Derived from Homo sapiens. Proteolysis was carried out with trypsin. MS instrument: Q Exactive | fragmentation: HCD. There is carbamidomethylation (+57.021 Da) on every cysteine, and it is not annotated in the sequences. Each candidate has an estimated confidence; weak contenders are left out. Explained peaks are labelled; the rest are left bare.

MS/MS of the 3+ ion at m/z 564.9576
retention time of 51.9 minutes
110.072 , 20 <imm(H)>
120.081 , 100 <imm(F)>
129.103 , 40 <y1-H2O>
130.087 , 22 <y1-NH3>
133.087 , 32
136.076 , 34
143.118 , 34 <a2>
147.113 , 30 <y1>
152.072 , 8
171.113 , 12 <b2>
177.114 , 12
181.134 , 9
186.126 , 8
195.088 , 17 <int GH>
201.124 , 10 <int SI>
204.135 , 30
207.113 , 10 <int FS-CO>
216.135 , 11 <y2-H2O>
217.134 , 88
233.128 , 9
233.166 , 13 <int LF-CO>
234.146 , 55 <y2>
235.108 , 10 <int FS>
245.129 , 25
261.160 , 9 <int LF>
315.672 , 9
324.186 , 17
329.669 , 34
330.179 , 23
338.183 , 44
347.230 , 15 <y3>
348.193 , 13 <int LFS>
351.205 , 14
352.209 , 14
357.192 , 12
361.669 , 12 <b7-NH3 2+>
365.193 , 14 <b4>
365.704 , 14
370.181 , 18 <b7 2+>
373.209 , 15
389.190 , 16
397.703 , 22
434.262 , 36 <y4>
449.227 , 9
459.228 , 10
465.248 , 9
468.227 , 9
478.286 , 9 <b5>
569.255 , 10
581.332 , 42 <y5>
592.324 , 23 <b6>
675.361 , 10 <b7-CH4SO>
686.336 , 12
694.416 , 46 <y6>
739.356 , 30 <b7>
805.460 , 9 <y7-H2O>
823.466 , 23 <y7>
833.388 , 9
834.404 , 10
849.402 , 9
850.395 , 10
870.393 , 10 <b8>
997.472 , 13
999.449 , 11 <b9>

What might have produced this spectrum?
GLGHINM[Oxidation]MELFSISK
Probability correct: 98%

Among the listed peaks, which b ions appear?
b2, b4, b5, b6, b7, b8 and b9.

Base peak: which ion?
You are looking at imm(F) at m/z 120.081, which corresponds to the immonium ion of phenylalanine.

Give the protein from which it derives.
Phosphoenolpyruvate carboxykinase, cytosolic [GTP] (PCK1, P35558), residues 568 to 582.